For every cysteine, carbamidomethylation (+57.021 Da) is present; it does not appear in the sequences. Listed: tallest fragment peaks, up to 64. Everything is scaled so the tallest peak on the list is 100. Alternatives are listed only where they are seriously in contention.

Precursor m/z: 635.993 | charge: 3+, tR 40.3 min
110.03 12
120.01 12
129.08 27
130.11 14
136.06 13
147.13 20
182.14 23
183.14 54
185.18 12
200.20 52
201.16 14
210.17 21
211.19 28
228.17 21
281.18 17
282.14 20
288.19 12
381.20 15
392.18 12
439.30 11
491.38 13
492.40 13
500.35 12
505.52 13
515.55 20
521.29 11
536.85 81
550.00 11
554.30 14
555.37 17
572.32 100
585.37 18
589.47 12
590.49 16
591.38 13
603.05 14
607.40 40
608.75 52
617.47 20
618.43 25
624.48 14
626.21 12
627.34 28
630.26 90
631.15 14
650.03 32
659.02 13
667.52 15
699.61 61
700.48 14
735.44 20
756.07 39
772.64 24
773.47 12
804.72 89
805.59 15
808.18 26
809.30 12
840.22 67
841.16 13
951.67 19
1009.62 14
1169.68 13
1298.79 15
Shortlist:
  QVAPLVEAM[+15.9949]SEKPEYAK	99%
Formula: C84H136N20O28S; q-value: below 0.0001; Protein: Thioredoxin (TGME49_293870, A0A125YIY3); Species: Toxoplasma gondii; Precursor neutral mass: 1904.957 Da; Order taken from the database: Q1-V2, M9-E11, P13-E14, Y15-A16
Annotation: 147.13 (y1) | 381.20 (y3) | 607.40 (y5) | 735.44 (y6) | 550.00 (y9²⁺) | 1169.68 (y10) | 585.37 (y10²⁺) | 650.03 (y11²⁺) | 699.61 (y12²⁺) | 756.07 (y13²⁺) | 804.72 (y14²⁺) | 536.85 (y14³⁺) | 840.22 (y15²⁺) | 228.17 (b2) | 129.08 (y1-H2O) | 210.17 (b2-H2O) | 211.19 (b2-NH3) | 281.18 (b3-H2O) | 282.14 (b3-NH3) | 491.38 (b5-H2O) | 200.20 (a2 or y2-H2O) | 630.26 (parent-H2O³⁺) | 136.06 (imm Y)

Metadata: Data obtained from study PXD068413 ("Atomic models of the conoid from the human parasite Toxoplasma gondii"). Sample species: Toxoplasma gondii. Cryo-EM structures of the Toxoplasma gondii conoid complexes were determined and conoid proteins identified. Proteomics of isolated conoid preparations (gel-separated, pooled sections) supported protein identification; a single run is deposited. Cleavage enzyme: trypsin. Recorded on Orbitrap Eclipse. Expect fragment mass errors of up to 0.5 m/z.